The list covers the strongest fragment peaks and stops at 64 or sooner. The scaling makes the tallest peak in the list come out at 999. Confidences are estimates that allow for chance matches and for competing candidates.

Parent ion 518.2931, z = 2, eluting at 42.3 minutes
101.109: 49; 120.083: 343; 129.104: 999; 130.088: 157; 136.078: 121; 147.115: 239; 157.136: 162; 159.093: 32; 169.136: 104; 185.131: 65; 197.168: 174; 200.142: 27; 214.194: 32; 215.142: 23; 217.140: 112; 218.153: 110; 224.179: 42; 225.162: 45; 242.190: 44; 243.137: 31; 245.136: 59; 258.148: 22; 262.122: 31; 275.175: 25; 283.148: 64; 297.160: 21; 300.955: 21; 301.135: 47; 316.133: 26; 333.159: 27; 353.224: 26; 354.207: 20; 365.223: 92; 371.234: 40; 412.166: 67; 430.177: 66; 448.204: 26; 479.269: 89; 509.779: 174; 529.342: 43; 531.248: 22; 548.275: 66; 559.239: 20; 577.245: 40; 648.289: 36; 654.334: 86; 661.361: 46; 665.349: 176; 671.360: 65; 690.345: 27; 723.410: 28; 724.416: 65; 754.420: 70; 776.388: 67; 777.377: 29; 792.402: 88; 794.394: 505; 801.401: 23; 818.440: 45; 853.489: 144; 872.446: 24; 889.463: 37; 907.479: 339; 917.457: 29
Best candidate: KIEWNFAK
Estimated confidence: very high
Runners-up: none in contention
Intensity explained: 71%; Backbone bonds with an ion: 7 of 7; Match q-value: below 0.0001; Residues the ladder does not order: none
Peak identities: 147.115 [y1], 218.153 [y2], 365.223 [y3], 479.269 [y4], 665.349 [y5], 794.394 [y6], 907.479 [y7], 242.190 [b2], 371.234 [b3], 671.360 [b5], 889.463 [b7], 129.104 [y1-H2O], 130.088 [y1-NH3], 200.142 [y2-H2O], 776.388 [y6-H2O], 224.179 [b2-H2O], 225.162 [b2-NH3], 353.224 [b3-H2O], 354.207 [b3-NH3], 654.334 [b5-NH3], 801.401 [b6-NH3], 872.446 [b7-NH3], 101.109 [a1], 214.194 [a2], 509.779 [parent-NH3++], 215.142 [internal IE-CO], 243.137 [internal IE], 262.122 [internal NF], 301.135 [internal WN], 316.133 [internal EW], 333.159 [internal NFA], 412.166 [internal EWN-H2O], 430.177 [internal EWN], 448.204 [internal WNF], 577.245 [internal EWNF], 120.083 [imm. F], 159.093 [imm. W]

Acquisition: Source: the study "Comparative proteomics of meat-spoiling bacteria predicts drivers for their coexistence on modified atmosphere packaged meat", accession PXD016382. The sample: material: bacterial cells; medium: meat simulation medium; time: exponential growth phase. enzyme=trypsin. MS2 spectra: HCD, acquired on Q Exactive HF-X.